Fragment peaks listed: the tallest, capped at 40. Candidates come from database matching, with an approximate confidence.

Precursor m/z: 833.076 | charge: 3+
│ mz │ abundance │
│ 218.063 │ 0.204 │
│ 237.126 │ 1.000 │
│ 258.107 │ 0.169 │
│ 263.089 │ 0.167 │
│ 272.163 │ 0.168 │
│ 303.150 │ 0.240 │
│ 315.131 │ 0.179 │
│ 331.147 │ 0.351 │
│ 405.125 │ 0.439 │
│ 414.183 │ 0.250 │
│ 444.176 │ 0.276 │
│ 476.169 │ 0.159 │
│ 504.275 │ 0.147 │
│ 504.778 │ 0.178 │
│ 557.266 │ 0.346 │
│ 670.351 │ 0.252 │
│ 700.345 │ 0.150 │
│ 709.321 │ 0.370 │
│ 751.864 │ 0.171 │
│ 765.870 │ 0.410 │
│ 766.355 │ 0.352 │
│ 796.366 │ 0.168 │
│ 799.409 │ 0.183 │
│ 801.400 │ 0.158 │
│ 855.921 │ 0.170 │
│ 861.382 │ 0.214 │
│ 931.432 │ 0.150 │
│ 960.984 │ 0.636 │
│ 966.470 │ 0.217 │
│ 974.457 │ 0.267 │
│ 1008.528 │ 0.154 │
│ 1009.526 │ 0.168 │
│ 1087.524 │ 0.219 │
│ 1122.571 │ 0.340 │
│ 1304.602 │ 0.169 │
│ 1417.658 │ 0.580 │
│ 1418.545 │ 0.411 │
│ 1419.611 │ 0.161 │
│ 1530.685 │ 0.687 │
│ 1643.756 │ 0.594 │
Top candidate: ADQELLMYSHDNIIC[+57.0215]GITSVAF
Confidence: 0.90
PTMs: carbamidomethylation on C15
Calculated monoisotopic mass: 2496.1665 Da
Matched intensity: 38%
Bond coverage: 9 of 21
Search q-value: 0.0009
Taxon: Homo sapiens
Precursor neutral mass: 2496.206 Da
Stretches of unproven order: A1-Q3, Y8-N12, C15-V20, A21-F22
Assigned peaks: 237.126 y2, 272.163 int(GIT), 315.131 b3, 331.147 int(IC[+57.0215]G), 444.176 b4, 557.266 b5, 670.351 b6, 709.321 b12²⁺, 801.400 b7, 1530.685 b13, 1643.756 b14

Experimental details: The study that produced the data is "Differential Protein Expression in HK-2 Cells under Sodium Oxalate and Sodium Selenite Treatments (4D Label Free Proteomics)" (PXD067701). Source species: Homo sapiens. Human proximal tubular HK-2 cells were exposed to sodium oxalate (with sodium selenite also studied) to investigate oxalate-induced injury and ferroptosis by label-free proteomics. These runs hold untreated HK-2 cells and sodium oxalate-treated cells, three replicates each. The sample: strain: HK-2; material: cells. The digesting enzyme was trypsin. Spectra were acquired by HCD fragmentation; the instrument was Q Exactive.